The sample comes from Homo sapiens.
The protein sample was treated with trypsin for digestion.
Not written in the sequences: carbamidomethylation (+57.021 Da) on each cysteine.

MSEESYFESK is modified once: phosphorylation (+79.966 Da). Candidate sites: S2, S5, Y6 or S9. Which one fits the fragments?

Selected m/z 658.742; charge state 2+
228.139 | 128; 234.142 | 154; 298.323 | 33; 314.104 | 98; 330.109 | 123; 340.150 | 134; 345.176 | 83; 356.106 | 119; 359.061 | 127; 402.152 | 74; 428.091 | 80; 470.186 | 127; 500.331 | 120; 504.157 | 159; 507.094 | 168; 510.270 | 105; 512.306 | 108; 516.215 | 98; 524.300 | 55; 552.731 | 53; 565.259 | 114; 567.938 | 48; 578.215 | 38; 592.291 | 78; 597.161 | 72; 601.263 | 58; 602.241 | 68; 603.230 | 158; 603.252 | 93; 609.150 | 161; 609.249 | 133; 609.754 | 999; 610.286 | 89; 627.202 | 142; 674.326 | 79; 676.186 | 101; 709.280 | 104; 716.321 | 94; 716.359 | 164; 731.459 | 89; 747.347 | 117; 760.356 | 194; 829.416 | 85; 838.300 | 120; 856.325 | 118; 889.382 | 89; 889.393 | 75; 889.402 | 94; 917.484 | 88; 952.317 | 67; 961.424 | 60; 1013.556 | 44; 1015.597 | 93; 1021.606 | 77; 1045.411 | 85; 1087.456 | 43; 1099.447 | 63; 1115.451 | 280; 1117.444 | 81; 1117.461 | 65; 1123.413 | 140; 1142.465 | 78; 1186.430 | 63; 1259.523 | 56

The modified site is S2, giving MS(+79.97)EESYFESK. b3 at 428.091, y6 at 760.356 and y7 at 889.393 will fit S2 but will not fit S5. Looking at b3 at 428.091, y6 at 760.356 and y7 at 889.393, the match is with S2, not with Y6. The signal assigned to y2 at 234.142, b3 at 428.091 and y6 at 760.356 is compatible with S2 and not with S9.

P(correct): 0.99
Matched peaks:
mz,ion
234.142,y2
330.109,b3-H3PO4
345.176,y3-H2O
428.091,b3
609.754,precursor-H3PO4++
760.356,y6
856.325,b7-H3PO4
889.393,y7
1087.456,y9-H3PO4